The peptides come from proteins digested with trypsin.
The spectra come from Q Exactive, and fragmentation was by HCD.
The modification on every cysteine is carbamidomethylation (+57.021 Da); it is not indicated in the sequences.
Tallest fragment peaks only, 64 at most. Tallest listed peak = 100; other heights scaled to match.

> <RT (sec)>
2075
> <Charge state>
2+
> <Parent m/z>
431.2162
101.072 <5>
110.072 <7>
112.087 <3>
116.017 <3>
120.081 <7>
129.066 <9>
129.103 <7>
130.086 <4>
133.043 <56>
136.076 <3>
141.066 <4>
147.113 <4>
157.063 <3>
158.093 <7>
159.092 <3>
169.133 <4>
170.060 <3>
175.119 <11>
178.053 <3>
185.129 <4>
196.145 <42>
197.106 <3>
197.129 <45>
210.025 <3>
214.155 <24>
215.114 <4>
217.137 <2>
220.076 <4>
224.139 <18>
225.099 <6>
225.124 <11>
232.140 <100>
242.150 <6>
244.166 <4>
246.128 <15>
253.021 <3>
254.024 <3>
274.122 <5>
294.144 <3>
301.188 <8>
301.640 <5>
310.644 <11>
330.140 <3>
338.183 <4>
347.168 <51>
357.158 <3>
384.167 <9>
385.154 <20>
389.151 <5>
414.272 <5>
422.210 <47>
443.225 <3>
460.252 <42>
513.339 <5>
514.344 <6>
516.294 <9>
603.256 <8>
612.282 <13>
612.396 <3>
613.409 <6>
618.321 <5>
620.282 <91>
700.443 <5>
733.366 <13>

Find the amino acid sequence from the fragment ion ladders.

Since the precursor at m/z 431.2162 has charge 2+, its neutral mass is 860.418 Da.

y ions, from the C-terminus, starting at water plus a proton (19.018):
y1 175.119: +156.101 = R
y2 232.140: +57.021 = G
y3 347.168: +115.028 = D
y4 460.252: +113.084 = L/I
y5 620.282: +160.030 = C(+57.02)
y6 733.366: +113.084 = L/I
Difference between MH+ and the last y ion: 128.06 = Q

The peptide comes out as QLCLDGR, calculated mass 860.417 Da. The mass differences alone cannot distinguish L from I.

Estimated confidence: confident
Fragment matches: 101.072 is a1, 112.087 is R-NH3 immonium, 133.043 is C(cam) immonium, 158.093 is y1-NH3, 175.119 is y1, 214.155 is a2, 215.114 is y2-NH3, 224.139 is b2-H2O, 225.124 is b2-NH3, 232.140 is y2, 242.150 is b2, 246.128 is internal LC-CO, 274.122 is internal LC, 301.640 is y5-H2O 2+, 310.644 is y5 2+, 330.140 is y3-NH3, 347.168 is y3, 384.167 is b3-H2O, 385.154 is b3-NH3, 389.151 is internal CLD, 422.210 is precursor-H2O 2+, 443.225 is y4-NH3, 460.252 is y4, 603.256 is y5-NH3, 612.282 is b5-H2O, 620.282 is y5, 733.366 is y6